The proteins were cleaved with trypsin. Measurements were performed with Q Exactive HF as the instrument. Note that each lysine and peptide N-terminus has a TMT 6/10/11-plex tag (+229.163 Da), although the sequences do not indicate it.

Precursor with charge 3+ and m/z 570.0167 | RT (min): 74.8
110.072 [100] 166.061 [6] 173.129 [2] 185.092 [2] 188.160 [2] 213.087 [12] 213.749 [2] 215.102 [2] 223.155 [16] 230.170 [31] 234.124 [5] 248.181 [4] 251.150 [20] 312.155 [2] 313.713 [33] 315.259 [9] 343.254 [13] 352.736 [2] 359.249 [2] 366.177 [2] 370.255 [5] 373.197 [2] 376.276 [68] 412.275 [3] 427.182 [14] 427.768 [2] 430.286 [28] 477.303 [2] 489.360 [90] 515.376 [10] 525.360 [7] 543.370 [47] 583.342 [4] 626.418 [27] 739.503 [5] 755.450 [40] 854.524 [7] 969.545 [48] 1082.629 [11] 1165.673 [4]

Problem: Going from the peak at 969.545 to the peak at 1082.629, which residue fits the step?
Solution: Gap of 113.084 observed, consistent with residue mass 113.084 for leucine or isoleucine (L/I).

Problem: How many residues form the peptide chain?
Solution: 11 residues long.

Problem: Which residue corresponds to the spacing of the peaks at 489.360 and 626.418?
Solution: The gap is 137.058, which matches histidine (H), residue mass 137.059.

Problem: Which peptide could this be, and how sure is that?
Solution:
* ISLPDVDLHLK	0.99

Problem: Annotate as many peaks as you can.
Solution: {"imm(H)": 110.072, "PD-28 internal": 185.092, "PD internal": 213.087, "DV internal": 215.102, "LH-28 internal": 223.155, "cleaved tag": 230.170, "LH internal": 251.150, "PDV internal": 312.155, "y3^2+": 313.713, "a1": 315.259, "b1": 343.254, "y1-17": 359.249, "DLH internal": 366.177, "y4^2+": 370.255, "y1": 376.276, "b2-18": 412.275, "PDVD internal": 427.182, "y5^2+": 427.768, "b2": 430.286, "y6^2+": 477.303, "y2": 489.360, "a3": 515.376, "b3-18": 525.360, "b3": 543.370, "y8^2+": 583.342, "y3": 626.418, "y4": 739.503, "b5": 755.450, "b6": 854.524, "b7": 969.545, "b8": 1082.629, "y8": 1165.673}

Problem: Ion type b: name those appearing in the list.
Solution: b1, b2, b3, b5, b6, b7 and b8.